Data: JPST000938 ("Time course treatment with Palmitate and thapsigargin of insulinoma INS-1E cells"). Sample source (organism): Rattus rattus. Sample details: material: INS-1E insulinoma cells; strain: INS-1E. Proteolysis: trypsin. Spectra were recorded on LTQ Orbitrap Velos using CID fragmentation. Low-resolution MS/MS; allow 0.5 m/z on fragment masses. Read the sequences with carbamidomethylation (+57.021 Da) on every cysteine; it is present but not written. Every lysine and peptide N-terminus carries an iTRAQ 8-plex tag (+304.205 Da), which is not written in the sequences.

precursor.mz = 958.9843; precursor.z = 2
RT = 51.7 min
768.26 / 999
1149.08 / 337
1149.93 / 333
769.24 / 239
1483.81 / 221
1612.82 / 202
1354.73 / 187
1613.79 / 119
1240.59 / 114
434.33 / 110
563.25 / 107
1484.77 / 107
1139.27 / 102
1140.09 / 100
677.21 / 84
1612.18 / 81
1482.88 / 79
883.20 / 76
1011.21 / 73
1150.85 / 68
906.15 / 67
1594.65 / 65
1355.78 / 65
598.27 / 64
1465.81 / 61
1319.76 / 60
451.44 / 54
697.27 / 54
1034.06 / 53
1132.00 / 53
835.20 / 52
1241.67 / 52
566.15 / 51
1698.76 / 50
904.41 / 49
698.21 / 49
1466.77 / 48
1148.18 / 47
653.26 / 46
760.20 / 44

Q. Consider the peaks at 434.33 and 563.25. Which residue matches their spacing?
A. The gap amounts to 128.92; the matching residue is glutamate (E) at residue mass 129.04.

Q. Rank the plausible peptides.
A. EENTGAQDGLYFLR
Certainty: almost certain, 99%

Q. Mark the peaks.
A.
| m/z | ion |
|---|---|
| 768.26 | y6 |
| 769.24 | y6 iso1 |
| 1483.81 | y13 |
| 1612.82 | b12-NH3 |
| 1354.73 | y12 |
| 1613.79 | b12-NH3 iso1 |
| 1240.59 | y11 |
| 434.33 | b1 |
| 563.25 | b2 |
| 1484.77 | y13 iso1 |
| 1139.27 | y10 |
| 677.21 | b3 |
| 1482.88 | b11 |
| 906.15 | b6 |
| 1355.78 | y12 iso1 |
| 598.27 | y4 |
| 1319.76 | b10 |
| 835.20 | b5 |
| 1241.67 | y11 iso1 |
| 760.20 | b4-H2O |

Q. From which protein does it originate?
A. Intelectin 1 (Galactofuranose binding) (Itln1, Q499T8, Rattus norvegicus), residues 46 to 59.

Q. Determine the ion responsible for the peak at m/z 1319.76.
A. The peak at m/z 1319.76 is the ion b10, which here means the first 10 residues (EENTGAQDGL), charge 1+.